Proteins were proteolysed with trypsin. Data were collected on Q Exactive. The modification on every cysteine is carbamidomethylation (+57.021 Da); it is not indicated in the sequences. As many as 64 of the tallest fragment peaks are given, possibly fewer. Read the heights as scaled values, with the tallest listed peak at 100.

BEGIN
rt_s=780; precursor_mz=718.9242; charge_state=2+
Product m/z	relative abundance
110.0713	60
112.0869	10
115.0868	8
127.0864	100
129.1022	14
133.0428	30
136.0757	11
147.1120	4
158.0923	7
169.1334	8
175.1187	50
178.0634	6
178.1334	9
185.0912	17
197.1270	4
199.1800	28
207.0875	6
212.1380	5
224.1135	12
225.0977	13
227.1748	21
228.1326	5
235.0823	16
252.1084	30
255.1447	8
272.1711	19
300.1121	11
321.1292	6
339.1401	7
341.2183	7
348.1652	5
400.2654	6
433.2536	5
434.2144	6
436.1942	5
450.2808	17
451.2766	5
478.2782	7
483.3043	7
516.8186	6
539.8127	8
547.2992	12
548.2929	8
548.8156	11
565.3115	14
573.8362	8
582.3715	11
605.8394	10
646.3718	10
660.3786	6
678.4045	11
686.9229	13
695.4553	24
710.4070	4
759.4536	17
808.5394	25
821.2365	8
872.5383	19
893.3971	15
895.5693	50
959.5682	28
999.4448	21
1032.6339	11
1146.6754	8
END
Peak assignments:
110.0713  immonium H
112.0869  immonium R-NH3
158.0923  y1-NH3
175.1187  y1
199.1800  a2
227.1748  b2
255.1447  y2-NH3
272.1711  y2
321.1292  int. NHS-H2O
339.1401  int. NHS
341.2183  b3
400.2654  y3
450.2808  a4
478.2782  b4
483.3043  y4-CH4SO
516.8186  y9-CH4SO 2+
539.8127  y9-H2O 2+
547.2992  y4
548.8156  y9 2+
565.3115  b5
573.8362  y10-CH4SO 2+
582.3715  y5-CH4SO
605.8394  y10 2+
646.3718  y5
660.3786  b6-H2O
686.9229  parent-CH4SO 2+
695.4553  y6-CH4SO
710.4070  parent-NH3 2+
759.4536  y6
808.5394  y7-CH4SO
872.5383  y7
895.5693  y8-CH4SO
959.5682  y8
1032.6339  y9-CH4SO
1146.6754  y10-CH4SO
Candidate peptides: {"ILNHSIIVM[Oxidation]KPR": "very strong"}
Mods: oxidation on M9; Formula: C64H113N19O16S; Theoretical neutral mass: 1435.8333 Da; Mass error: +0.4 ppm; Intensity explained: 59%; Cleavages seen: 10 of 11; Measured neutral mass: 1435.834 Da; Specificity: one end was not made by the enzyme; Order not fixed by the main ion series: none